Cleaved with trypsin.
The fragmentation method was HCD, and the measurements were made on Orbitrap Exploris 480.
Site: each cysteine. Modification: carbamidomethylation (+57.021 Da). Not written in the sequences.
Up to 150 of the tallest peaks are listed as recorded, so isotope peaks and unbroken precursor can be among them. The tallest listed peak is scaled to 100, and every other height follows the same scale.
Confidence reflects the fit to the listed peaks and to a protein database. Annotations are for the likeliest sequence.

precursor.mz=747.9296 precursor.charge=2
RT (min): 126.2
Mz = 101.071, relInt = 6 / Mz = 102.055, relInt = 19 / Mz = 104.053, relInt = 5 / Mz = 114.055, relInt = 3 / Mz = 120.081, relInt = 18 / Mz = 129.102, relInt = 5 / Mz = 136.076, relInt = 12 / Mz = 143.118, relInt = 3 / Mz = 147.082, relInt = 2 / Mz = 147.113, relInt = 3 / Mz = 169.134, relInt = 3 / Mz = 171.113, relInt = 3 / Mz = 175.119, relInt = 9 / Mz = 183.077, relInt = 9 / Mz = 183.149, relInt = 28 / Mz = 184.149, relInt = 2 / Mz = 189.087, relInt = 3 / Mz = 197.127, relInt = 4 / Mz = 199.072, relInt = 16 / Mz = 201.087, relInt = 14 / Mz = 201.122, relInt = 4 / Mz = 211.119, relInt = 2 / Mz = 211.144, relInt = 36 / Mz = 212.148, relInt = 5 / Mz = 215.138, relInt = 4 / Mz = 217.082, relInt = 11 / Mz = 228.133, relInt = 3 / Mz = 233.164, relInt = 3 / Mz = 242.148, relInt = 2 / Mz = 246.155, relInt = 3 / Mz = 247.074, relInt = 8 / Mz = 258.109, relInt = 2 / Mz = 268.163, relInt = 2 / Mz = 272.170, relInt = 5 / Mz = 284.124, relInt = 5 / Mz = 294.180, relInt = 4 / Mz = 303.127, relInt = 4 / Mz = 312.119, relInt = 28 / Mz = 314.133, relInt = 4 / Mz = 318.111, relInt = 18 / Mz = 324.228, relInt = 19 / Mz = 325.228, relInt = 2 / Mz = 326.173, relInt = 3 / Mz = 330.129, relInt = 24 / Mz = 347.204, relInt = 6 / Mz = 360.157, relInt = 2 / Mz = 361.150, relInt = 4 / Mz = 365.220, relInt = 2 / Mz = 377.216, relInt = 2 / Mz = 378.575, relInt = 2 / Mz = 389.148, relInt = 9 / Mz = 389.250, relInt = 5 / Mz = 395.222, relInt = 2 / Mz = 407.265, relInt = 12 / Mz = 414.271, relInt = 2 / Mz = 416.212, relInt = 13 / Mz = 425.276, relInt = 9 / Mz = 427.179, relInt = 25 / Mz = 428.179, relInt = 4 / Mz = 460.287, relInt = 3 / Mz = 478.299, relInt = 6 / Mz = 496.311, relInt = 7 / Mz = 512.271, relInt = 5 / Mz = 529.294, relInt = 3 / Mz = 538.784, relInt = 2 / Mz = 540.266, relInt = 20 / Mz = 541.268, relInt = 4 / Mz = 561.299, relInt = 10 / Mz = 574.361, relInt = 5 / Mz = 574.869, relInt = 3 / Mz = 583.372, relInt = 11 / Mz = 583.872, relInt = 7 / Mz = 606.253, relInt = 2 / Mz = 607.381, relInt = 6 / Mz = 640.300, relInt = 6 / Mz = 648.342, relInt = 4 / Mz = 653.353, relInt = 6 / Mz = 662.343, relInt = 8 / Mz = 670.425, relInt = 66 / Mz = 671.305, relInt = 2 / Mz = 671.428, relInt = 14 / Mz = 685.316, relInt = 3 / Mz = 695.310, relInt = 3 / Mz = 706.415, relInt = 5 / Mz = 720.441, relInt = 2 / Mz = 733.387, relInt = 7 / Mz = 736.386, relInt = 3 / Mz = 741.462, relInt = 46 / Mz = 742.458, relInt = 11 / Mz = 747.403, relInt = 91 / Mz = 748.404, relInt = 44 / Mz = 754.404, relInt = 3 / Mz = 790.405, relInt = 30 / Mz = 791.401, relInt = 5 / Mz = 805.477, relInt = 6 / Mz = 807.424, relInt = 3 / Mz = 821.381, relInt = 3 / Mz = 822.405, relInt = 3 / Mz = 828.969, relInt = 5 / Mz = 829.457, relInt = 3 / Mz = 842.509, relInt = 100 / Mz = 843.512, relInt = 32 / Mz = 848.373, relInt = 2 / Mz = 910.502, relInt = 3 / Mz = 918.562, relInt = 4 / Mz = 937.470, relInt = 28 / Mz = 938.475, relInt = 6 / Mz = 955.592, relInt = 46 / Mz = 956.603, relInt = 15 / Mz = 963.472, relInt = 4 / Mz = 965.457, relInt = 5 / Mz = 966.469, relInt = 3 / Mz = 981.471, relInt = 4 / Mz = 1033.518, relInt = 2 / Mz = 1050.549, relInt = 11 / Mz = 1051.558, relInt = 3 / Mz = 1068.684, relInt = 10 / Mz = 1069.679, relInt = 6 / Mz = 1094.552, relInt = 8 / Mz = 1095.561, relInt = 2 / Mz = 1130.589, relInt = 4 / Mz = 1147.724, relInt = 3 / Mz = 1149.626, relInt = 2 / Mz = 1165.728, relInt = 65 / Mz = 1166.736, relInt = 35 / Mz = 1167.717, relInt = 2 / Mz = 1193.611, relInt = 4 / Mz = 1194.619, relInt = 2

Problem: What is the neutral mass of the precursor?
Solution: 1493.845 Da, the result of (m/z minus 1.00728) times 2.

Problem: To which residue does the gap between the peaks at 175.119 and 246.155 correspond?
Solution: The gap equals 71.036 and corresponds to alanine (A), which has a residue mass of 71.037.

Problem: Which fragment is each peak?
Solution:
175.119	y1 +R
246.155	y2 +A
347.204	y3 +T
460.287	y4 +L
670.425	y6 +PL
741.462	y7 +A
842.509	y8 +T
955.592	y9 +L
478.299	y9^2+
1068.684	y10 +L
1165.728	y11 +P
583.372	y11^2+
114.055	b1 +[Acetyl]-A
201.087	b2 +S
330.129	b3 +E
427.179	b4 +P
540.266	b5 +L
653.353	b6 +L
754.404	b7 +T
1147.724	y11-18
574.361	y11-18^2+
183.077	b2-18
312.119	b3-18
736.386	b7-18
807.424	b8-18
512.271	a5
183.149	PL-28 internal
189.087	SE-28 internal
197.127	LT-18 internal
199.072	SE-18 internal
211.144	PL internal
215.138	LT internal
217.082	SE internal
314.133	SEP internal
324.228	PLL internal
425.276	PLLT internal
496.311	PLLTA internal
102.055	Imm-E
212.148	PL internal M+1
325.228	PLL internal M+1
428.179	b4 M+1
541.268	b5 M+1
583.872	y11^2+ M+1
671.428	y6 M+1
843.512	y8 M+1
956.603	y9 M+1
1069.679	y10 M+1
1166.736	y11 M+1

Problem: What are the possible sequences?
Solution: [Acetyl]-ASEPLLTAPLLTAR (99%)
Apparently also in the isolation window: MDAAPTPPVTLVIFGATGDLTR/3 at m/z 748.40, with b2 247.074, b3 318.111, b4 389.148, y3 389.250, y5 561.299, y6 662.343, y7 733.387, y8 790.405, y9 937.470, b10 981.471, b11 1094.552, y11 1149.626